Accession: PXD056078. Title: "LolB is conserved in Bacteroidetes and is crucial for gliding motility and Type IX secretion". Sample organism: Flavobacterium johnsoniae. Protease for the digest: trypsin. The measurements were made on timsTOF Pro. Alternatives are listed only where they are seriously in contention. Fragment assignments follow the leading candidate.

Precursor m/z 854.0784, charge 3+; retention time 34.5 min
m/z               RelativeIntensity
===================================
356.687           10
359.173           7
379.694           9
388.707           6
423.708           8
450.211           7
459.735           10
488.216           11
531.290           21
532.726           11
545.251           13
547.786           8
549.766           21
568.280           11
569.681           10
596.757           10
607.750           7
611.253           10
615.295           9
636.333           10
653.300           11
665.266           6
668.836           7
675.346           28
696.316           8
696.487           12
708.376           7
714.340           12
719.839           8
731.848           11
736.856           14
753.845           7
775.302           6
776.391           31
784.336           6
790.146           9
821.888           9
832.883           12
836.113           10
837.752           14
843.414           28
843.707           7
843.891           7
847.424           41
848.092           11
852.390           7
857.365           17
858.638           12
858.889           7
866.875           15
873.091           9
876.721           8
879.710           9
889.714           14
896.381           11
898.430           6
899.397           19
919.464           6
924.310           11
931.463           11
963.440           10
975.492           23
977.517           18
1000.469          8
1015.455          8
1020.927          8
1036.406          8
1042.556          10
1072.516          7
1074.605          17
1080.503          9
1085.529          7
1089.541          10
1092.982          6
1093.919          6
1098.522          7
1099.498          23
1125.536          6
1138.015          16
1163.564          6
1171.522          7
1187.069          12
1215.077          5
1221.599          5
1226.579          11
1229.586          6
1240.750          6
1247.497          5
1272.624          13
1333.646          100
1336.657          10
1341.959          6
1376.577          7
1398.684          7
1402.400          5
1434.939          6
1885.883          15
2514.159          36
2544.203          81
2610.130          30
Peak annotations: int. NFP = 359.17, y8-H2O++ = 379.69, y10++ = 459.74, int. EPFN = 488.22, y5+ = 531.29, b10++ = 549.77, y7+ = 675.35, y15++ = 731.85, y8+ = 776.39, b15++ = 821.89, y9+ = 847.42, b19-NH3++ = 963.44, y11+ = 975.49, b20++ = 1015.46, y12-NH3+ = 1072.52, b10-H2O+ = 1080.50, y12+ = 1089.54, b10+ = 1098.52, y14+ = 1333.65, b18+ = 1885.88
Rank 1: AETHNFPTTVEPFNGAATGSGGEIR
Match probability: 0.90
Lower-ranked matches: none found
Formula: C110H166N32O39; Share of listed intensity explained: 30%; Organism: Flavobacterium johnsoniae; Precursor neutral mass: 2559.213 Da; Order not fixed by the main ion series: A1-V10, P12-F13, G19-S20, G21-R25